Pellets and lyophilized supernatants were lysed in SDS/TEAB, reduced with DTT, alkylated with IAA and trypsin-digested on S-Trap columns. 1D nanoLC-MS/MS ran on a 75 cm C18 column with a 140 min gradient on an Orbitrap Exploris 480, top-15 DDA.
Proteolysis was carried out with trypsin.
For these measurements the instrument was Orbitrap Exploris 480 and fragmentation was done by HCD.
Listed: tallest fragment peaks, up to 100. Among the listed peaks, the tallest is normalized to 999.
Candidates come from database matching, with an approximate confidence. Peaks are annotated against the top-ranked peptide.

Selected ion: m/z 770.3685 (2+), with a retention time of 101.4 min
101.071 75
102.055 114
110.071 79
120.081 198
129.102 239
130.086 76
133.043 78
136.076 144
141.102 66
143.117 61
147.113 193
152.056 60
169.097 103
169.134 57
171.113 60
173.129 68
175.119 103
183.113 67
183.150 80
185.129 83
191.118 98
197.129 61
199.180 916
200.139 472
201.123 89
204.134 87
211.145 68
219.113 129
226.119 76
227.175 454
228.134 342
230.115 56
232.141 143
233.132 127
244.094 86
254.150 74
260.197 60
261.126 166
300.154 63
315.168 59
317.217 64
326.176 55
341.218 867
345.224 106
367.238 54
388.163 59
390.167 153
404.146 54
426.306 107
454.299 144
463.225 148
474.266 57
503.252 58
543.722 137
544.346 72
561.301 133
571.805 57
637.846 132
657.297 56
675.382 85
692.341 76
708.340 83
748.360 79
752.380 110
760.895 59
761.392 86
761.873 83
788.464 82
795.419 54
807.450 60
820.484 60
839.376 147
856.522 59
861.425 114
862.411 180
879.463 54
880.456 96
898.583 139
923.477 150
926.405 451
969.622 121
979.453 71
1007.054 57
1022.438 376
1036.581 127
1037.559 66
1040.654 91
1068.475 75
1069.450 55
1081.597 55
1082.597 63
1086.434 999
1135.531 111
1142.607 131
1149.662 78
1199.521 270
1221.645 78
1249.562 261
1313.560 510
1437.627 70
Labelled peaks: 102.055 imm(E) | 133.043 imm(C(cam)) | 175.119 y1 | 199.180 a2 | 227.175 b2 | 232.141 y2 | 300.154 internal ELG | 341.218 b3 | 345.224 y3 | 388.163 internal NIC[Carbamidomethyl] | 426.306 a4 | 454.299 b4 | 474.266 y4 | 543.722 y9++ | 561.301 y5 | 692.341 y6 | 839.376 y7 | 862.411 y8-CH4SO | 926.405 y8 | 979.453 b8 | 1022.438 y9-CH4SO | 1086.434 y9 | 1199.521 y10 | 1249.562 y11-CH4SO | 1313.560 y11
Candidate peptides:
1. IINIC[Carbamidomethyl]SM[Oxidation]MSELGR: 0.55
2. IINIC[Carbamidomethyl]SMM[Oxidation]SELGR: 0.40
The fragments leave the site open.